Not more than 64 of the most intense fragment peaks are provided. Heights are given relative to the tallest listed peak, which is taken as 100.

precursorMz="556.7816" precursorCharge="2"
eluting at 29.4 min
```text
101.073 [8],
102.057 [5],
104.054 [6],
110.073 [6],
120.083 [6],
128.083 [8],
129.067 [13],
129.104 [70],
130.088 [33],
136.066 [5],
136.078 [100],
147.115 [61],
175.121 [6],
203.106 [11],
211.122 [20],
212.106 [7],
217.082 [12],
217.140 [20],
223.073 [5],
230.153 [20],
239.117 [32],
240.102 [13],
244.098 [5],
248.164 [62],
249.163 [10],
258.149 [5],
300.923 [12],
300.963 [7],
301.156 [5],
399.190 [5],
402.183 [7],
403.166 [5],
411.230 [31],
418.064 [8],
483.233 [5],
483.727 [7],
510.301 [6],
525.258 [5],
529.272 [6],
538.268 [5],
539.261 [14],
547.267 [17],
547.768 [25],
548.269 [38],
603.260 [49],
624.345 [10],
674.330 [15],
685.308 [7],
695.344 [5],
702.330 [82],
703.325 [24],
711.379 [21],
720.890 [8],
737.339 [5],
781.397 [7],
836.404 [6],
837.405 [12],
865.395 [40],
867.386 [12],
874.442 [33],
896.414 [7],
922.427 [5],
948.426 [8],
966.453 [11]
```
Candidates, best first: unidentified
Measured neutral mass: 1111.549 Da

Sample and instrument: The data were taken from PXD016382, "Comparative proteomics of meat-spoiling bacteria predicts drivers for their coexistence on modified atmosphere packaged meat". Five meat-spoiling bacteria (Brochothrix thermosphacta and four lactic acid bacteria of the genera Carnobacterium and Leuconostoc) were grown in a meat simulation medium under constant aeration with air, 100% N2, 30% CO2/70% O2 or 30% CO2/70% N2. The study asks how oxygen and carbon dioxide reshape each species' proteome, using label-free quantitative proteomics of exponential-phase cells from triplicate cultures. Recorded for this sample: material: bacterial cells; medium: meat simulation medium; time: exponential growth phase. Protease used: trypsin. The instrument in this experiment was Q Exactive HF-X; ions were fragmented by HCD.